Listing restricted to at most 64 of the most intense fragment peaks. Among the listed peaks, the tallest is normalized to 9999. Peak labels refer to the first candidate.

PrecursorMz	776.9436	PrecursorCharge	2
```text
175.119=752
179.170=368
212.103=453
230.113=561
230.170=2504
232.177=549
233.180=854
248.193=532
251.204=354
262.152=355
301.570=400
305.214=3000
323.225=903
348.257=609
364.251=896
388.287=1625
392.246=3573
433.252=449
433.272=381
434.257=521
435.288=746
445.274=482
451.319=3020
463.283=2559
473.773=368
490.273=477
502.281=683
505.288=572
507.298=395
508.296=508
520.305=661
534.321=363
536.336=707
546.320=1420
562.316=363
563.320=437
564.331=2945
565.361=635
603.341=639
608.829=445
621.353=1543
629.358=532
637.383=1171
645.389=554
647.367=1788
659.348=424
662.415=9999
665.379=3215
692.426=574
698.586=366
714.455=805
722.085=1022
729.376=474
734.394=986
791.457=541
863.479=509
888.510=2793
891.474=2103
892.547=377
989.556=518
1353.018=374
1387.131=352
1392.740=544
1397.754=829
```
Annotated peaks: 212.103 is int. PN, 305.214 is cleaved tag, 364.251 is a1, 392.246 is b1, 435.288 is a2, 445.274 is b2-H2O, 451.319 is y1, 463.283 is b2, 536.336 is a3, 546.320 is b3-H2O, 564.331 is b3, 565.361 is y2, 637.383 is a4, 645.389 is y3-NH3, 647.367 is b4-H2O, 662.415 is y3, 665.379 is b4, 791.457 is y4, 863.479 is a6, 888.510 is y5, 891.474 is b6, 989.556 is y6
Proposed peptide: [TMTpro]-SATTPEPNK[TMTpro] - very high, 99%
Modified residues: a TMTpro tag on the N-terminus and a TMTpro tag on K9
Calculated mass: 1551.8754 Da
Precursor mass error: -1.8 ppm
Explained intensity: 62%
Cleavages seen: 8 of 8
Neutral mass: 1551.873 Da
Order not fixed by the main ion series: none

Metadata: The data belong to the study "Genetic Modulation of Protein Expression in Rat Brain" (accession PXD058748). The sample was taken from Rattus norvegicus. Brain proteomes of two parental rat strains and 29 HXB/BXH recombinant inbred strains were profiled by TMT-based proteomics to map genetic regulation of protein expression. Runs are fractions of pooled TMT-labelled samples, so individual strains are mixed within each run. Recorded for this sample: material: whole brain. The peptides come from proteins digested with trypsin. How were the spectra acquired? On Orbitrap Fusion, using HCD.